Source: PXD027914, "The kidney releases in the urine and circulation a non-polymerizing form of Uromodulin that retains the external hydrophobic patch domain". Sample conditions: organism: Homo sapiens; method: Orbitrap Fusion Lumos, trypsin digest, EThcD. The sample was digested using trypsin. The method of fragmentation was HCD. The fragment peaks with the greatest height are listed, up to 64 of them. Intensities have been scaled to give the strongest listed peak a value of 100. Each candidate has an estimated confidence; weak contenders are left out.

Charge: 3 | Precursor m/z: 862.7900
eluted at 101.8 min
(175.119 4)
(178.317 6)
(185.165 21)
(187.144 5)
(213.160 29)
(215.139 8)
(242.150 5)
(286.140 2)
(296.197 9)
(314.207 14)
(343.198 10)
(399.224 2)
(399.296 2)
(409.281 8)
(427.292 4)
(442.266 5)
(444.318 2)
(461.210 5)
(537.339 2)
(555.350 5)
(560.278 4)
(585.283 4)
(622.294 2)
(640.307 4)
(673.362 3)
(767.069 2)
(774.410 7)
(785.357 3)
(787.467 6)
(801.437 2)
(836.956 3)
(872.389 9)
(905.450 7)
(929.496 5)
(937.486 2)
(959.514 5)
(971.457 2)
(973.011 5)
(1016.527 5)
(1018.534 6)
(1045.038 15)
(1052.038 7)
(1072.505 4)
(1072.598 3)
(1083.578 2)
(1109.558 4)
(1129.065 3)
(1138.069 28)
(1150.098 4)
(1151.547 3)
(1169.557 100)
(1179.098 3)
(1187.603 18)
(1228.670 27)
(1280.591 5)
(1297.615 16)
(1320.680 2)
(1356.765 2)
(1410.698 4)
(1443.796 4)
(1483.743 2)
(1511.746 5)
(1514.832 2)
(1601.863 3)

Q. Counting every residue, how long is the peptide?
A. Length: 26 residues.

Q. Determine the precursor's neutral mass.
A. Multiplying (m/z − 1.00728) by 3 gives a neutral mass of 2585.348 Da.

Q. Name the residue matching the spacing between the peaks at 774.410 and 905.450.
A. Taking the difference yields 131.040, in agreement with methionine (M), residue mass 131.040.

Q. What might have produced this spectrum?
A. VLVGEGSSGQASASKPILMTLVGNDR [99%]

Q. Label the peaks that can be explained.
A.
213.160 → b2
1138.069 → y23++
1228.670 → y11
185.165 → a2
1187.603 → y24++
1045.038 → y21++
215.139 → int TL
905.450 → y8
774.410 → y7
1018.534 → y9
973.011 → y19++
929.496 → y18++
461.210 → y4
1016.527 → y20++
187.144 → int TL-CO
175.119 → y1
560.278 → y5
1109.558 → y22++
1443.796 → y13
1601.863 → y15
1129.065 → y23-H2O++
1179.098 → y24-NH3++
673.362 → y6
836.956 → y16++
1356.765 → y12
1514.832 → y14
286.140 → int VGE
801.437 → y15++
1083.578 → b23-NH3++
399.224 → int LVGE
Probable second peptide in the scan: VITLQPTVSYAFNDR, charge 2, m/z 862.46; its peaks: b3 314.207, b4 427.292, b5 555.350, y5 622.294, y6 785.357, y7 872.389, y8 971.457, y9 1072.505, y10 1169.557, y11 1297.615, y12 1410.698, y13 1511.746